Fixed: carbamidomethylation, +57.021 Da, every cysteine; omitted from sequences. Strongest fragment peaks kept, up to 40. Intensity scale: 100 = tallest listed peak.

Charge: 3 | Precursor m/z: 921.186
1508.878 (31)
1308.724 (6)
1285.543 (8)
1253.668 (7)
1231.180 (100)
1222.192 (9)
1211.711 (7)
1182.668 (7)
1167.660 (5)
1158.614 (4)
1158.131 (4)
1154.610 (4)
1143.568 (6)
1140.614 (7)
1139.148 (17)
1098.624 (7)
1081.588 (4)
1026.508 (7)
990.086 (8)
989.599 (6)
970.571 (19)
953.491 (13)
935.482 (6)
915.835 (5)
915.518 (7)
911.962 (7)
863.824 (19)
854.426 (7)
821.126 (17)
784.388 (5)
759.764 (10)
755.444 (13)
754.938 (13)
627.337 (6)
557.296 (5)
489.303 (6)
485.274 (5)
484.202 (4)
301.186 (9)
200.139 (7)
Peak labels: 489.303 [y4]; 970.571 [y8]; 1098.624 [y9 +Q]; 1211.711 [y10 +L]; 1508.878 [y13 +PTV]; 754.938 [y13²⁺]; 989.599 [y17²⁺]; 1139.148 [y20²⁺ +PSD]; 1182.668 [y21²⁺ +S]; 1231.180 [y22²⁺ +P]; 821.126 [y22³⁺]; 863.824 [y23³⁺ +K]; 301.186 [b3 +TAK]; 485.274 [b5 +PS]; 784.388 [b8 +PSD]; 1026.508 [b10 +IE]; 1154.610 [b11 +K]; 1253.668 [b12 +V]; 627.337 [b12²⁺]; 1081.588 [y9-NH3]; 1222.192 [y22-H2O²⁺]; 915.518 [prec-NH3³⁺]; 200.139 [internal AK]; 484.202 [internal PSPSD]; 755.444 [y13²⁺ isotope]
Peptide call: TAKPSPSDIEKVPTVLQPLRDQTIK (prob. 90%)
Elemental formula: C122H209N33O39; Calculated monoisotopic mass: 2760.5385 Da; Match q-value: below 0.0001; Order not shown by the fragments: T1-A2, P6-D8, I9-E10, P13-V15, P18-D21, Q22-K25

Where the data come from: Organism of origin: Nasonia vitripennis. Protease used: trypsin. Acquisition was done on Q Exactive HF.